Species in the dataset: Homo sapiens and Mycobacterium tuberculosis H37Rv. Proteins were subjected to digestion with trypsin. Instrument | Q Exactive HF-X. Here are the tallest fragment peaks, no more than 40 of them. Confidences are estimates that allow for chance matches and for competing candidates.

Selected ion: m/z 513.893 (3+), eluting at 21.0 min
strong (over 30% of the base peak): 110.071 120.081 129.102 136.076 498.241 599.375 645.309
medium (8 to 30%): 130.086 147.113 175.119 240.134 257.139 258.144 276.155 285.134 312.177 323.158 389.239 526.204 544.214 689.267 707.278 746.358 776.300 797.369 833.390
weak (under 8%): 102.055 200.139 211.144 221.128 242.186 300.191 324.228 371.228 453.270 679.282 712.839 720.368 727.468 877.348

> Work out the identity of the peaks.
ion	m/z
immonium E	102.06
immonium H	110.07
immonium F	120.08
immonium Y	136.08
y1	175.12
a2	257.14
b2	285.13
y2	312.18
y5++	323.16
y4	498.24
b5-H2O	526.20
b5	544.21
y5	645.31
a6	679.28
b6-H2O	689.27
b6	707.28
y6	746.36
b7-H2O	776.30
y7	833.39
b8-H2O	877.35

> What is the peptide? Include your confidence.
HFDGSYSTFGEHR
Assignment confidence: 99%

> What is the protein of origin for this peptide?
Alpha-2-macroglobulin (A2M, Q7SIH1, Bos taurus), residues 1057 to 1069.

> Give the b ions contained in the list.
b2, b5 and b6.

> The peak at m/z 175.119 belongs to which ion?
m/z 175.119 is identified as y1, representing the last residue (R), charge 1+.

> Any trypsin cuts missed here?
No missed cleavages.